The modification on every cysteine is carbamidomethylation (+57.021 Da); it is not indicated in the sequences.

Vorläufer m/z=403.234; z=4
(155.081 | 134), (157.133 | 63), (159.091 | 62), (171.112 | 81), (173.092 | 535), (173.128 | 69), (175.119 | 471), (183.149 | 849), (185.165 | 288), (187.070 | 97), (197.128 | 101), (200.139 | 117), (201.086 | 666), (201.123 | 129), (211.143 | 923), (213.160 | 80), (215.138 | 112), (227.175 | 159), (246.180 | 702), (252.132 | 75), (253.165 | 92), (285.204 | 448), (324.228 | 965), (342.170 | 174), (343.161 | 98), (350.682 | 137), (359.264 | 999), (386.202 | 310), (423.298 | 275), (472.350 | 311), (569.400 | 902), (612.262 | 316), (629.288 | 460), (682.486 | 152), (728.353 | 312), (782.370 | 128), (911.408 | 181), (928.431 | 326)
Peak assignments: 246.180 y2; 359.264 y3; 472.350 y4; 569.400 y5; 285.204 y5++; 682.486 y6; 200.139 b2; 386.202 b4; 629.288 b6; 728.353 b7; 928.431 b9; 253.165 b3-H2O; 612.262 b6-NH3; 782.370 b8-NH3; 911.408 b9-NH3; 171.112 VA internal; 173.092 AE-CO internal; 183.149 LP-CO internal; 185.165 LV-CO internal; 187.070 AD internal; 201.086 AE internal; 211.143 LP internal; 213.160 LV internal; 227.175 IL internal; 324.228 LPI internal; 343.161 ENV internal; 423.298 PILV internal
What it could be:
* AKADENVAELPILVK, firm
Modified residues: none | Matched intensity: 88% | Cleavages seen: 9 of 14 | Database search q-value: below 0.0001 | Taxon: Ruegeria pomeroyi | Measured neutral mass: 1608.907 Da

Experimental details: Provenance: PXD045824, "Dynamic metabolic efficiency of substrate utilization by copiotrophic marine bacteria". Organisms in this study: Alteromonas macleodii and Ruegeria pomeroyi DSS-3. The sample: strain: DSS-3; material: cells; medium: acetate. enzyme=trypsin. Instrument = Orbitrap Fusion.